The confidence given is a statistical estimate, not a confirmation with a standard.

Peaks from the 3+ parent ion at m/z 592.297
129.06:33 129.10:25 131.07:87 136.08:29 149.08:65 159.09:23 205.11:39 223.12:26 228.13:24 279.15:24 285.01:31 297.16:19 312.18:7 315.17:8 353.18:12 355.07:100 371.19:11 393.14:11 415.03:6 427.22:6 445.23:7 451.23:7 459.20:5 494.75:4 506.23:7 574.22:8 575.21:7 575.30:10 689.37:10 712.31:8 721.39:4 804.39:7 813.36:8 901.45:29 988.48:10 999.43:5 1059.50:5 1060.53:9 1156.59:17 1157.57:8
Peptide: INYDLPASPDTYIHR
Match confidence: 99%
Modifications: none | Calculated mass: 1773.8686 Da | Explained intensity: 23% | Bonds covered: 9 of 14 | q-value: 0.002 | Protein: RNA helicase (PF3D7_1468700, Q8IKF0) | Protein positions: 335-349 | Specificity: one end was not made by the enzyme
Marked peaks:
  136.08 imm(Y)
  228.13 b2
  312.18 y2
  353.18 internal-PASP
  393.14 internal-NYD
  451.23 y7^2
  494.75 y8^2
  506.23 b4
  689.37 y5
  804.39 y6
  901.45 y7
  988.48 y8
  1059.50 y9
  1156.59 y10

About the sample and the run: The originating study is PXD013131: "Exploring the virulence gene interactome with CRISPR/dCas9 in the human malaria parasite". The sample analysed here came from Plasmodium falciparum 3D7. Protease for the digest: trypsin. MS2 spectra: HCD, acquired on Q Exactive HF-X.